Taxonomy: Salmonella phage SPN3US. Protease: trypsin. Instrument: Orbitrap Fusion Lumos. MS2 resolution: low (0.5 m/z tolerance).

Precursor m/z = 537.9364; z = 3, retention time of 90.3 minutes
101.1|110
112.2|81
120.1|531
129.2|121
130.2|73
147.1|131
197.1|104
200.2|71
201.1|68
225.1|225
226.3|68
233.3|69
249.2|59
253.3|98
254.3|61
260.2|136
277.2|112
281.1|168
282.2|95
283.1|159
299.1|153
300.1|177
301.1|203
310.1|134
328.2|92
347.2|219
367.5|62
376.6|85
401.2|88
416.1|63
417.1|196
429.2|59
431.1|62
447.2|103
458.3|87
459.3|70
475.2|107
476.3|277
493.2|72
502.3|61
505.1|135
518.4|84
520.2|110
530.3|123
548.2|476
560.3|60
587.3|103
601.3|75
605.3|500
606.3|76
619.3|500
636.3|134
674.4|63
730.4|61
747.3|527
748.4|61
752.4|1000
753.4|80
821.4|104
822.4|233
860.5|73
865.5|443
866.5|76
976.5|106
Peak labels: 147.1 is y1 +K, 518.4 is y4 +EIE, 674.4 is y6 +GV, 860.5 is y8 +EG, 431.1 is y8++, 560.3 is y11++ +AST, 493.2 is b4, 752.4 is b7 +AST, 376.6 is b7++, 548.2 is b11++, 328.2 is b3-H2O, 475.2 is b4-H2O, 120.1 is immonium F, 753.4 is b7 iso1
Candidate peptides:
#1 VVFM[Oxidation]ASTEGGVEIEK, 0.90
Formula: C70H114N16O25S | Theoretical neutral mass: 1610.7862 Da | Precursor error: +0.7 ppm | Intensity explained: 29% | Bonds covered: 5 of 14 | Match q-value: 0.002 | Measured neutral mass: 1610.787 Da